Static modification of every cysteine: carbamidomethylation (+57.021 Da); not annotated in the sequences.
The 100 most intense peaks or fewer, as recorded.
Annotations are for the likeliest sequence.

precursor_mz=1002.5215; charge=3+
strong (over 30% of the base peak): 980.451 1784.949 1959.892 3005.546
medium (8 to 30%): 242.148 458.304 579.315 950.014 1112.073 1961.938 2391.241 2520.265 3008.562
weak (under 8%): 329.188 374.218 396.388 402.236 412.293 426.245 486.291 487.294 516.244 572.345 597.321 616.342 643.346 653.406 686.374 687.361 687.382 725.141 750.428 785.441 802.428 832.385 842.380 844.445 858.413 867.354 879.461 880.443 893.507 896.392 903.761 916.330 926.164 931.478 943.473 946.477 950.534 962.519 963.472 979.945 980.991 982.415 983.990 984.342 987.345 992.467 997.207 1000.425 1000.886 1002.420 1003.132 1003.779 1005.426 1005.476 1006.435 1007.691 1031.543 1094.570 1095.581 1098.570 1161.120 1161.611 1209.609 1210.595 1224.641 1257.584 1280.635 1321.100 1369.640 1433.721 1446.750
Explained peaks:
- 486.291: b_5
- 597.321: b_6-H2O
- 686.374: b_7
- 687.382: b_7 isotope
- 785.441: b_8
- 844.445: y_15^2+
- 963.472: b_18^2+
- 1446.750: y_26^2+
- 1784.949: y_16
- 2391.241: y_21
- 2520.265: y_22
- 3005.546: p
Hits: {"LTTGIEAVCYIPGEGHNLQEHSVVLIR": 0.90}
Cleavages seen: 8 of 26 | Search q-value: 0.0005 | Organism: Caulobacter vibrioides | Neutral mass: 3004.543 Da | Order not shown by the fragments: T2-I5, C9-I11, G13-L18, Q19-R27

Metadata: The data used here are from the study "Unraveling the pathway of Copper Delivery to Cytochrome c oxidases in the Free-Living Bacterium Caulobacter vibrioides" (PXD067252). Organism(s): Caulobacter vibrioides NA1000. Recorded for this sample: strain: NA1000; material: whole cells. Proteins were subjected to digestion with trypsin. Analysis was carried out on timsTOF Pro.